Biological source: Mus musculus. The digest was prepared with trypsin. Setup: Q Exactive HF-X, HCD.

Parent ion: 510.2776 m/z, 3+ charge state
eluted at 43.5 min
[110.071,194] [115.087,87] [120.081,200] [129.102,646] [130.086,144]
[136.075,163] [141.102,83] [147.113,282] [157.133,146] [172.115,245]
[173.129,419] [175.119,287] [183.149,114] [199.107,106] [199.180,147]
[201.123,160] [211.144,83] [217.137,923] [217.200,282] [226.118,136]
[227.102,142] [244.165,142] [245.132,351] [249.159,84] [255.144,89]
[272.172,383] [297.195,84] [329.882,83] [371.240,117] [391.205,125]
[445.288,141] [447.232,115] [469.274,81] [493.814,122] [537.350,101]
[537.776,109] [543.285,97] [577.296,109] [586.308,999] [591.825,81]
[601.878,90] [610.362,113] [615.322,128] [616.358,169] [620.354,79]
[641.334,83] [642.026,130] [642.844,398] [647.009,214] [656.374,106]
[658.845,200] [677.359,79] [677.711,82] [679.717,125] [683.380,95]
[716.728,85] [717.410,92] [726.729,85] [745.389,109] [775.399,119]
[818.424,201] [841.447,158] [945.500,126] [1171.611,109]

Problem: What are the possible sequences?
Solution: MILPEGIQRENTK, confident, 99%

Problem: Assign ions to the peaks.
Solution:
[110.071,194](?) [115.087,87](?) [120.081,200](?) [129.102,646](y1-H2O) [130.086,144](y1-NH3)
[136.075,163](?) [141.102,83](?) [147.113,282](y1) [157.133,146](?) [172.115,245](?)
[173.129,419](?) [175.119,287](?) [183.149,114](?) [199.107,106](?) [199.180,147](?)
[201.123,160](?) [211.144,83](?) [217.137,923](a2) [217.200,282](?) [226.118,136](?)
[227.102,142](?) [244.165,142](?) [245.132,351](b2) [249.159,84](?) [255.144,89](?)
[272.172,383](?) [297.195,84](?) [329.882,83](?) [371.240,117](?) [391.205,125](y10³⁺)
[445.288,141](?) [447.232,115](?) [469.274,81](?) [493.814,122](?) [537.350,101](?)
[537.776,109](y9²⁺) [543.285,97](?) [577.296,109](y10-H2O²⁺) [586.308,999](y10²⁺) [591.825,81](?)
[601.878,90](?) [610.362,113](?) [615.322,128](?) [616.358,169](?) [620.354,79](?)
[641.334,83](b6) [642.026,130](?) [642.844,398](y11²⁺) [647.009,214](?) [656.374,106](?)
[658.845,200](?) [677.359,79](?) [677.711,82](?) [679.717,125](?) [683.380,95](?)
[716.728,85](?) [717.410,92](?) [726.729,85](?) [745.389,109](?) [775.399,119](y6)
[818.424,201](?) [841.447,158](?) [945.500,126](y8) [1171.611,109](y10)